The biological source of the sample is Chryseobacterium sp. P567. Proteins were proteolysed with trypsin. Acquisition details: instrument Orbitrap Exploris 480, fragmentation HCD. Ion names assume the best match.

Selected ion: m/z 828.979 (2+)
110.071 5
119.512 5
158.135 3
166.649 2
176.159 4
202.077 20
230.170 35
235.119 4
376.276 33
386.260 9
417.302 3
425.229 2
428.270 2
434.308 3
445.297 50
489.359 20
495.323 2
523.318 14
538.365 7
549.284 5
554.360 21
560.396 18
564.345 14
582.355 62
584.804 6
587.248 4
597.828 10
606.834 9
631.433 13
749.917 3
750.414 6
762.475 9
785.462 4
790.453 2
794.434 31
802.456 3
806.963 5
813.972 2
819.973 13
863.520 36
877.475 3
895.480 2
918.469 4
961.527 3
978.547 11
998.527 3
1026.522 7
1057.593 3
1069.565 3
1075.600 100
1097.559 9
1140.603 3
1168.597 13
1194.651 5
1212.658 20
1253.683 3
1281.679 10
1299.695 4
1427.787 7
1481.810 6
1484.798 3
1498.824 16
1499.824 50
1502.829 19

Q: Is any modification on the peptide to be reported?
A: Yes, this peptide has a TMT 6/10/11-plex tag on K2 and a TMT 6/10/11-plex tag on K11.

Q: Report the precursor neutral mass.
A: Computed: 1655.943 Da. Method: (m/z − 1.00728) × 2.

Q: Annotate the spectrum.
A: 110.071 imm H, 230.170 cleaved tag, 235.119 HP internal, 376.276 y1+, 417.302 a2+, 428.270 b2-NH3+, 445.297 b2+, 489.359 y2+, 495.323 K[TMT6plex]H internal, 549.284 b8++, 554.360 a3+, 560.396 y3+, 564.345 b3-H2O+, 582.355 b3+, 584.804 b9++, 587.248 PDTMAA internal, 597.828 y9-H2O++, 606.834 y9++, 631.433 y4+, 762.475 y5+, 785.462 y10++, 794.434 b5+, 819.973 parent-H2O++, 863.520 y6+, 877.475 b6-H2O+, 895.480 b6+, 961.527 y7-NH3+, 978.547 y7+, 998.527 a7+, 1026.522 b7+, 1057.593 y8-H2O+, 1069.565 a8+, 1075.600 y8+, 1097.559 b8+, 1140.603 a9+, 1168.597 b9+, 1194.651 y9-H2O+, 1212.658 y9+, 1253.683 a10+, 1281.679 b10+

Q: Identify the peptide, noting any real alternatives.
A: SK[TMT6plex]HPDTMAAIK[TMT6plex] (prob. 99%)